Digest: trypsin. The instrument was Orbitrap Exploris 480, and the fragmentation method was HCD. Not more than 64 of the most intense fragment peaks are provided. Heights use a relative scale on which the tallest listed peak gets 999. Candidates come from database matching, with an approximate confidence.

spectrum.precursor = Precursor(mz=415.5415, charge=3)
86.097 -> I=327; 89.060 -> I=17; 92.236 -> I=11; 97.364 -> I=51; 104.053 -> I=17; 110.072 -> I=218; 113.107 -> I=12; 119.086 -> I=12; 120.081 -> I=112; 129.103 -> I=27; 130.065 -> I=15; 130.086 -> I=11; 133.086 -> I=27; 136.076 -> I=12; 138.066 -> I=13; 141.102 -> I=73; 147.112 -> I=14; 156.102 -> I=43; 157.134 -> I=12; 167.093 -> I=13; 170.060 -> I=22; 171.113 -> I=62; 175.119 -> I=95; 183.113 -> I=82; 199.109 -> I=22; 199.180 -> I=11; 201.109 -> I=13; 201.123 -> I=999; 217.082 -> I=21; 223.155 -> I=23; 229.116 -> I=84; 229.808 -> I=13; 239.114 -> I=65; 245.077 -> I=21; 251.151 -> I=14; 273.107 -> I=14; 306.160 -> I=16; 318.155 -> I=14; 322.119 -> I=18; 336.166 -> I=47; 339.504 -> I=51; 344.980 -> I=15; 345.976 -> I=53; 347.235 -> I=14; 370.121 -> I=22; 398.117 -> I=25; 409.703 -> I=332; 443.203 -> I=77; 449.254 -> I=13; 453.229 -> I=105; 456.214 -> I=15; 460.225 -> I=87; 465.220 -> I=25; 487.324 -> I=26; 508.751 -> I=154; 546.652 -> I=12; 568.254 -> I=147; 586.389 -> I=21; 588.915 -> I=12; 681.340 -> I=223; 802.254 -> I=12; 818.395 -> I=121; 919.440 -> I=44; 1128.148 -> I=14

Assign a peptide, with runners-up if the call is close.
DLPTHIDFMR [99%]

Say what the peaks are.
175.119	y1
306.160	y2
453.229	y3
568.254	y4
681.340	y5
818.395	y6
409.703	y6++
919.440	y7
460.225	y7++
508.751	y8++
339.504	y8+++
229.116	b2
201.123	a2
171.113	int PT-CO
199.109	int PT
223.155	int HI-CO
239.114	int TH
251.151	int HI
318.155	int PTH-H2O
336.166	int PTH
86.097	imm. L/I
104.053	imm. M
110.072	imm. H
120.081	imm. F